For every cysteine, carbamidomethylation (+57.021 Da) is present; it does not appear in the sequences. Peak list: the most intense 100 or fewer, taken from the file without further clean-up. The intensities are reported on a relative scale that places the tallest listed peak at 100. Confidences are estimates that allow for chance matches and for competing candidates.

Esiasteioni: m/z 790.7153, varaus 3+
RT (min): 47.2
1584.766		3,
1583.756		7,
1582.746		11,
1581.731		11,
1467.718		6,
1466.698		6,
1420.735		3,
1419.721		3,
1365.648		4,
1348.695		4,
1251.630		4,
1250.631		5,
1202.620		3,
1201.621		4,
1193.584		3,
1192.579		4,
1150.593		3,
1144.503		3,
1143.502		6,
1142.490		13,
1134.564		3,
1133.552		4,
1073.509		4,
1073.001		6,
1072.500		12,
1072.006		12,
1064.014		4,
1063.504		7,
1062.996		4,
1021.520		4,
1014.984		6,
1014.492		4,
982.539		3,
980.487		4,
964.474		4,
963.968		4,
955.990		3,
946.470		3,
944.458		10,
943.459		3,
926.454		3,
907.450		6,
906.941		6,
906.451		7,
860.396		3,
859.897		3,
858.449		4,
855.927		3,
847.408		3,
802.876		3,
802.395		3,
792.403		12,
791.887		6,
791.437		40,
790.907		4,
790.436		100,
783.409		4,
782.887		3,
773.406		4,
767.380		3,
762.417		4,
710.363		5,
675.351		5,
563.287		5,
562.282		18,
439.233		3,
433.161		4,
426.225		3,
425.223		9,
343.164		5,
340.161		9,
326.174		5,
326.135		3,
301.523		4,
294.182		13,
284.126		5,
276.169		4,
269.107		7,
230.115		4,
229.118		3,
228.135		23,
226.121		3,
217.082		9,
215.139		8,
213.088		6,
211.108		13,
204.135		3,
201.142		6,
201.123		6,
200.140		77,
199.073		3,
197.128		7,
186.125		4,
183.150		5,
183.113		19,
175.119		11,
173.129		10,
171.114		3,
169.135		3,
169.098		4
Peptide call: NLDTDTQYAFTRPVADHMFK 99%
Modified residues: none; Precursor error: +5.5 ppm; Matched intensity: 44%; Backbone bonds with an ion: 13 of 19; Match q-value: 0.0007; Protein's organism: Streptomyces peucetius; Stretches of unproven order: N1-L2, Q7-Y8, T11-R12, V14-D16, F19-K20
Fragment matches: 294.182 = y2, 425.223 = y3, 562.282 = y4, 847.408 = y7, 944.458 = y8, 1201.621 = y10, 1348.695 = y11, 1419.721 = y12, 710.363 = y12++, 855.927 = y14++, 906.451 = y15++, 963.968 = y16++, 1014.492 = y17++, 1072.006 = y18++, 228.135 = b2, 343.164 = b3, 276.169 = y2-H2O, 926.454 = y8-H2O, 782.887 = y13-H2O++, 1062.996 = y18-H2O++, 1063.504 = y18-NH3++, 211.108 = b2-NH3, 326.135 = b3-NH3, 200.140 = a2, 169.135 = int PV-CO, 171.114 = int VA, 197.128 = int PV, 199.073 = int DT-H2O, 201.123 = int LD-CO, 217.082 = int DT, 229.118 = int LD, 230.115 = int TQ, 269.107 = int HM, 433.161 = int DTDT, 201.142 = a2 isotope, 426.225 = y3 isotope, 563.287 = y4 isotope, 964.474 = y16++ isotope, 1064.014 = y18-NH3++ isotope, 1072.500 = y18++ isotope, 1073.001 = y18++ 2nd isotope, 1073.509 = y18++ 3rd isotope, 1202.620 = y10 isotope, 1420.735 = y12 isotope

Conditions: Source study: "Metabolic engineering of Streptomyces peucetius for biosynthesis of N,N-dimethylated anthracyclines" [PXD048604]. The analysed material came from Streptomyces peucetius subsp. caesius. Proteins were cut into peptides with trypsin. Acquisition details: instrument Q Exactive HF, fragmentation HCD.